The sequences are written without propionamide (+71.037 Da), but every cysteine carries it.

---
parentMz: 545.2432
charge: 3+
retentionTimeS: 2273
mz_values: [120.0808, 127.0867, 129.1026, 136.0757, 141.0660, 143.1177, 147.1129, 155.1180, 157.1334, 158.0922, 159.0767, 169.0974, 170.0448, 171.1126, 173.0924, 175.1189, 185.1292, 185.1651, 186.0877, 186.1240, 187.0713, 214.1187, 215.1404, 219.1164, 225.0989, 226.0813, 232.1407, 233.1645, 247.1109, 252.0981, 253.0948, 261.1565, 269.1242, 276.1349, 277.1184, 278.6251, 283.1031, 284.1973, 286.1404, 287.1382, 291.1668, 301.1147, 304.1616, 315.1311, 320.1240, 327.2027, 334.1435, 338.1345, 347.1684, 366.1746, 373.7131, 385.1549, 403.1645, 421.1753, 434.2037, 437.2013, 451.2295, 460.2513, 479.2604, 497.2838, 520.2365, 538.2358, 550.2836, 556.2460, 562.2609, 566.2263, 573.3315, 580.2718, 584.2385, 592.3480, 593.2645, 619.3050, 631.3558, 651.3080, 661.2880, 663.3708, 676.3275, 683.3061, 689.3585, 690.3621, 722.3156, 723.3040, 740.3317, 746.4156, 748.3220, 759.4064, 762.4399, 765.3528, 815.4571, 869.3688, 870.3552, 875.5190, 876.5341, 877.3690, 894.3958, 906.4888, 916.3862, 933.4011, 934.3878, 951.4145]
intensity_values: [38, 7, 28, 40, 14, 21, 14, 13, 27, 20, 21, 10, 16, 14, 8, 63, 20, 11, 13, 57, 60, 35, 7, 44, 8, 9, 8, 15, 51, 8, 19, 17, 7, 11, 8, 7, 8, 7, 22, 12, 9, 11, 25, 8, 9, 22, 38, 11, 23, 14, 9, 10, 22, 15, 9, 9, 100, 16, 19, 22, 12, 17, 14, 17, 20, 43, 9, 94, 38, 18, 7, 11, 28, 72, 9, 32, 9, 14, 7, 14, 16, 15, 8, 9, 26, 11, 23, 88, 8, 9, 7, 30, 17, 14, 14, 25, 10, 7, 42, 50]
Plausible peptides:
- M[Oxidation]VSSYVGENAEFER: 99%
Precursor mass error: -0.7 ppm; Bond coverage: 12 of 13; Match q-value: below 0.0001; Taxon: Bos taurus; Neutral mass: 1632.708 Da
Peak assignments: y1+ 175.12 | y2+ 304.16 | y3+ 451.23 | y4+ 580.27 | y5+ 651.31 | y6+ 765.35 | y7+ 894.40 | y8+ 951.41 | b2+ 247.11 | b3+ 334.14 | b4+ 421.18 | b5+ 584.24 | b6+ 683.31 | b7+ 740.33 | b8+ 869.37 | y1-NH3+ 158.09 | y2-NH3+ 287.14 | y3-NH3+ 434.20 | y4-H2O+ 562.26 | y6-NH3+ 748.32 | y7-NH3+ 877.37 | y8-H2O+ 933.40 | y8-NH3+ 934.39 | b4-H2O+ 403.16 | b5-CH4SO+ 520.24 | b5-H2O+ 566.23 | b6-CH4SO+ 619.31 | b7-CH4SO+ 676.33 | b7-H2O+ 722.32 | a2+ 219.12 | a5+ 556.25 | int GE-CO 159.08 | int NA 186.09 | int GE 187.07 | int EF 277.12 | int GEN-H2O 283.10 | int VGE 286.14 | int GEN 301.11 | int ENA 315.13 | int SSY-H2O 320.12 | int SSY 338.13 | int VSSY 437.20 | Imm-F 120.08 | Imm-Y 136.08

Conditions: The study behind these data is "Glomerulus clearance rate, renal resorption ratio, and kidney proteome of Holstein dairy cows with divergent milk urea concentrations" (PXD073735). Derived from Bos taurus. Experimental condition: strain: German Holstein; material: kidney cortex and medulla; medium: total mixed ration, 15% crude protein. Digestion enzyme: trypsin. The experiment used Q Exactive HF as its mass spectrometer.